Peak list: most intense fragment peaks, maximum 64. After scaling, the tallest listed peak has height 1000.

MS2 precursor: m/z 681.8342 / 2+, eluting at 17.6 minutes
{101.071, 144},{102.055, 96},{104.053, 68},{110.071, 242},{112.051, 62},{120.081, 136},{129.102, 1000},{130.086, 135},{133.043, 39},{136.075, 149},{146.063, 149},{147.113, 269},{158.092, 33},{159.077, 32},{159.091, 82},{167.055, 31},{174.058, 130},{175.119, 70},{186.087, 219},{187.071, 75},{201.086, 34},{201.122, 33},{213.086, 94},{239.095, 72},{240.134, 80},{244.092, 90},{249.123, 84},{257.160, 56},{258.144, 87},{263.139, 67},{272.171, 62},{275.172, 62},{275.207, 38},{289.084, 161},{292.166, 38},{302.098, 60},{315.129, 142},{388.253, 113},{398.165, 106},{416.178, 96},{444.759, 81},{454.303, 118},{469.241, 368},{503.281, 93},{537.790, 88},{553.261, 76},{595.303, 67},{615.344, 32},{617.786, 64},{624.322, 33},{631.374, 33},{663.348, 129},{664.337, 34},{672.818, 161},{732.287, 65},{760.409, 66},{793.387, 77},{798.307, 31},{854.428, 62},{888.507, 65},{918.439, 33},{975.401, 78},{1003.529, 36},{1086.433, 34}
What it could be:
1) (+42.01)-MDADKEKDLQK - 0.99
Calculated monoisotopic mass: 1361.6497 Da
Precursor mass error: +3.1 ppm
Matched intensity: 50%
Organism: Homo sapiens
Order taken from the database: none
Identified fragments: 129.102 y1-H2O | 147.113 y1 | 289.084 b2 | 672.818 precursor-H2O^2+ | 146.063 a1 | 101.071 imm(Q) | 130.086 y1-NH3 | 174.058 b1 | 388.253 y3 | 102.055 imm(E) | 503.281 y4 | 537.790 y9^2+ | 258.144 y2-NH3 | 444.759 y7^2+ | 975.401 b8 | 104.053 imm(M) | 595.303 y10^2+ | 760.409 y6 | 888.507 y7 | 732.287 b6 | 275.172 y2 | 302.098 int DAD | 257.160 y2-H2O | 1003.529 y8 | 631.374 y5

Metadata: Sample organism: Homo sapiens. Recorded for this sample: material: ejaculated spermatozoa. Proteins were subjected to digestion with trypsin. The peptide ions were fragmented by HCD.